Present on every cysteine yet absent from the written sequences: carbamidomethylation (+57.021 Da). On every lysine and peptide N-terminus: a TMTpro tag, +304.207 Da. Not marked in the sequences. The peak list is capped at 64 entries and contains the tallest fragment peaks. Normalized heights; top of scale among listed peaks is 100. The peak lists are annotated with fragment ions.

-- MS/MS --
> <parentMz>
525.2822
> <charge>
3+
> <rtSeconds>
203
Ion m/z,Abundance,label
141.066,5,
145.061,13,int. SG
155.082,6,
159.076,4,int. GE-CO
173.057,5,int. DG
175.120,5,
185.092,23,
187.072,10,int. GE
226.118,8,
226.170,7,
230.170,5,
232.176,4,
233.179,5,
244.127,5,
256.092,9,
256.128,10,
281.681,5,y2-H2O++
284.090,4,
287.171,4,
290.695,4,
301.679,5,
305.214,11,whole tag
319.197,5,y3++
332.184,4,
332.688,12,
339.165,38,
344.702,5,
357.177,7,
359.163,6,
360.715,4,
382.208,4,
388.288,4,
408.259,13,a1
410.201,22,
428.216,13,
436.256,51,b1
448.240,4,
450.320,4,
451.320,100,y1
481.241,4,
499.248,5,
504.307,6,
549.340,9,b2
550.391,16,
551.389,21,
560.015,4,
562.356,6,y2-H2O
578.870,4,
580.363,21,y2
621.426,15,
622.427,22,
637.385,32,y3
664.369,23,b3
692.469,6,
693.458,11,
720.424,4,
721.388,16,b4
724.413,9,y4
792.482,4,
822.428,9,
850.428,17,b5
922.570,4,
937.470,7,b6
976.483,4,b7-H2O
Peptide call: MIDGESGEK [99%]
Monoisotopic mass: 1572.8315 Da
Precursor mass error: -4.2 ppm
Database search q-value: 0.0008
Protein match: Voltage-dependent calcium channel subunit alpha-2/delta-1 (CACNA2D1, P54289)
Residues: 578-586
Neutral mass: 1572.825 Da
Residues whose order the peaks leave open: none

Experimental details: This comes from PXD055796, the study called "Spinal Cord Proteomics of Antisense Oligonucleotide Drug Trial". Organism of origin: Homo sapiens. Sample details: run type: fraction series; material: spinal cord tissue; extract: high-pH reversed-phase peptide fraction; fraction: 58. Proteolysis was carried out with trypsin. Recorded with HCD fragmentation (instrument: Orbitrap Astral).